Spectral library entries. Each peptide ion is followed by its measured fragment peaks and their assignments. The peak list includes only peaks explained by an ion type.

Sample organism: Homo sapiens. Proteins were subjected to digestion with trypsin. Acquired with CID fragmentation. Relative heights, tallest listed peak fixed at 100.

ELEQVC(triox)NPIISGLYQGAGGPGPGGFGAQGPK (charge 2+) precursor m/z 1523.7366
BEGIN PEAKS
244.167|7% "y2";
301.184|60% "y3";
354.174|3% "AQGP internal";
372.172|3% "b3";
411.262|2% "PIIS internal";
429.247|8% "y4";
482.218|4% "b4-H2O";
493.173|6% "QVC(triox)N internal";
557.305|22% "y6";
599.307|86% "b5";
750.296|18% "b6";
761.400|6% "y8";
836.339|19% "a7";
847.327|10% "b7-NH3";
864.338|100% "b7";
915.465|16% "y10";
1069.535|36% "y12";
1183.587|52% "y14";
1254.607|5% "y15";
1274.586|2% "b11";
1311.630|31% "y16";
1422.664|7% "y17-NH3";
1859.884|9% "y21"
END PEAKS
P(correct): 90%